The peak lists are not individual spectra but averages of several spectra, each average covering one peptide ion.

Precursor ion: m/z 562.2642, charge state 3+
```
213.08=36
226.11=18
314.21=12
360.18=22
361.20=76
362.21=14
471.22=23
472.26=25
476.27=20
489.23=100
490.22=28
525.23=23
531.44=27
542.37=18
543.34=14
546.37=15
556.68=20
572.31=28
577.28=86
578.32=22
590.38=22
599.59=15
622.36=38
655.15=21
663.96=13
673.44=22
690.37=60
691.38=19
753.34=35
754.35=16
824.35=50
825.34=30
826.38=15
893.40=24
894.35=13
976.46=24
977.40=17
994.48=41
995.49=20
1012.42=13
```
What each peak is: 361.20 is y3, 489.23 is y4, 673.44 is y6, 622.36 is b5, 753.34 is b6, 824.35 is b7, 1012.42 is b9, 471.22 is y4-H2O, 472.26 is y4-NH3, 542.37 is y5-H2O, 893.40 is b8-H2O, 994.48 is b9-H2O, 556.68 is prec-H2O+++, 362.21 is y3 isotope, 490.22 is y4 isotope, 754.35 is b6 isotope, 825.34 is b7 isotope, 894.35 is b8-H2O isotope, 995.49 is b9-H2O isotope
Proposed peptides:
1. E(pyro)MLEHMASTLAQGER - very high, 99%
PTMs: cyclisation to pyroglutamate on E1 | Chemical formula: C69H113N21O24S2 | Source protein: Integration host factor subunit beta (ihfB, P0A6Y1) | Protein's organism: Escherichia coli

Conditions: Sample source (organism): Escherichia coli. Fragmentation used: HCD. The fragment scans are low resolution (about ±0.5 m/z).